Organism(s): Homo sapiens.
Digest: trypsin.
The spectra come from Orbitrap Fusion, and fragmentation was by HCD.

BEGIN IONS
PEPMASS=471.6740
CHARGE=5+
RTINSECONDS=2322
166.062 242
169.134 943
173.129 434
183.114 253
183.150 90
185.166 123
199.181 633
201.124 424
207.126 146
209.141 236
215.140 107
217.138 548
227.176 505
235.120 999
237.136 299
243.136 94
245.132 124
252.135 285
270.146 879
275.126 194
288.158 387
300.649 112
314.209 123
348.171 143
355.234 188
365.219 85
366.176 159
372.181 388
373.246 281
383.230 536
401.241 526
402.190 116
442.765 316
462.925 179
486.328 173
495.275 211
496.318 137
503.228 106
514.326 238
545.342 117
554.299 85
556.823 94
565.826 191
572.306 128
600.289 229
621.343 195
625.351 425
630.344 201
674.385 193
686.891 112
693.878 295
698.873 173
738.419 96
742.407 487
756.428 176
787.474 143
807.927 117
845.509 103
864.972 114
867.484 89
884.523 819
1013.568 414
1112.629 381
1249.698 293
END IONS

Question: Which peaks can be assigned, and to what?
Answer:
545.342  y4
674.385  y5 +E
787.474  y6 +L
884.523  y7 +P
442.765  y7^2
1013.568  y8 +E
1112.629  y9 +V
556.823  y9^2
1249.698  y10 +H
625.351  y10^2
693.878  y11^2 +H
462.925  y11^3
742.407  y12^2 +P
495.275  y12^3
807.927  y13^2 +M
201.124  b2 +LS
288.158  b3 +S
401.241  b4 +L
514.326  b5 +I
183.114  b2-18
270.146  b3-18
383.230  b4-18
496.318  b5-18
173.129  a2
373.246  a4
486.328  a5
199.181  internal-LI-28
207.126  internal-PH-28
209.141  internal-HV-28
215.140  internal-LE-28
217.138  internal-LM-28
227.176  internal-LI
235.120  internal-PH
237.136  internal-HV
243.136  internal-LE
245.132  internal-LM
275.126  internal-HH
314.209  internal-SLI
348.171  internal-HVE-18
366.176  internal-HVE
372.181  internal-PHH
600.289  internal-PHHVE
738.419  internal-PLERLE

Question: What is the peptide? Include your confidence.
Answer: LSSLIILMPHHVEPLERLEK (confident, 99%)

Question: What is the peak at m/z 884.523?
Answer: The peak at m/z 884.523 belongs to y7, i.e. the last 7 residues (PLERLEK), charge 1+.

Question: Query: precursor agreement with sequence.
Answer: By calculation the m/z is 471.6711, which means an error of +6.1 ppm.

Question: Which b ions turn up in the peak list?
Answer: b2, b3, b4 and b5.